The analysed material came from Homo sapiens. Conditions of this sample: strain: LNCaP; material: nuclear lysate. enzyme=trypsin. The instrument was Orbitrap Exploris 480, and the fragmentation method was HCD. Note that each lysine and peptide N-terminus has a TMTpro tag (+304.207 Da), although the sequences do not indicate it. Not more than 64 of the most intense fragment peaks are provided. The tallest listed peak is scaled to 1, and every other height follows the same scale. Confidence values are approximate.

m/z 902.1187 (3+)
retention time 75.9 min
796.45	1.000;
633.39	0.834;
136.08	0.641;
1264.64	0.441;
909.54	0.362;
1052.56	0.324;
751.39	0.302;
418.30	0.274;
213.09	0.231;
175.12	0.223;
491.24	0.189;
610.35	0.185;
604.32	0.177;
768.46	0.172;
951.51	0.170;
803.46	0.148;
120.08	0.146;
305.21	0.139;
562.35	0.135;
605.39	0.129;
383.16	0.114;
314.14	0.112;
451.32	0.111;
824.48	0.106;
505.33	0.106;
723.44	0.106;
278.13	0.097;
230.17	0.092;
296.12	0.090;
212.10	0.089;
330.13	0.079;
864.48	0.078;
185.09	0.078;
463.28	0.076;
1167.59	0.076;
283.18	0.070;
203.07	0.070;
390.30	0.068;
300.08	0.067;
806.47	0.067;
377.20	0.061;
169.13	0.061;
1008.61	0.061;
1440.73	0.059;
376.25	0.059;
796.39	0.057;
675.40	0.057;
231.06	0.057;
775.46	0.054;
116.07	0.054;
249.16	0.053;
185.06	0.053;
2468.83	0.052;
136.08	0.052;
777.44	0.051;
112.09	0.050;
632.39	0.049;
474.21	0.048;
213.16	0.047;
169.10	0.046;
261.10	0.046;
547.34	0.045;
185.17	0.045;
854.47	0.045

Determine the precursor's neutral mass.
2703.334 Da, obtained as 3 × (m/z − 1.00728).

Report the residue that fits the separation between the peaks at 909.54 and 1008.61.
A gap of 99.07 fits valine (V), residue mass 99.07.

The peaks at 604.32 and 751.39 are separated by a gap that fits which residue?
It works out to 147.07, which fits phenylalanine (F) (residue mass 147.07).

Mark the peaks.
- y1, 175.12
- y2, 278.13
- y3, 377.20
- y4, 491.24
- y5, 604.32
- y6, 751.39
- y7, 864.48
- y8, 951.51
- y9, 1052.56
- y10, 1167.59
- y11, 1264.64
- b1, 418.30
- b2, 505.33
- b3, 562.35
- b4, 633.39
- b5, 796.45
- b6, 909.54
- b7, 1008.61
- b11, 1440.73
- y2-NH3, 261.10
- y4-NH3, 474.21
- a1, 390.30
- a4, 605.39
- a5, 768.46
- int. DS-H2O, 185.06
- int. DP-CO, 185.09
- int. LV-CO, 185.17
- int. DS, 203.07
- int. DP, 213.09
- int. LV, 213.16
- int. DD, 231.06
- int. PDT-H2O, 296.12
- int. PDT, 314.14
- int. VDD, 330.13
- imm R-NH3, 112.09
- imm F, 120.08
- imm Y, 136.08
- cleaved tag, 305.21

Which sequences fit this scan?
LSGAYLVDDSDPDTSLFINVCR (confidence 0.99)

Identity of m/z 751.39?
The ion observed at m/z 751.39 is y6. It represents the last 6 residues (FINVCR), charge 1+.

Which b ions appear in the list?
b1, b2, b3, b4, b5, b6, b7 and b11.

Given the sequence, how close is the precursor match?
Calc. m/z 902.1202, error -1.6 ppm.

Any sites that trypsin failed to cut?
None present.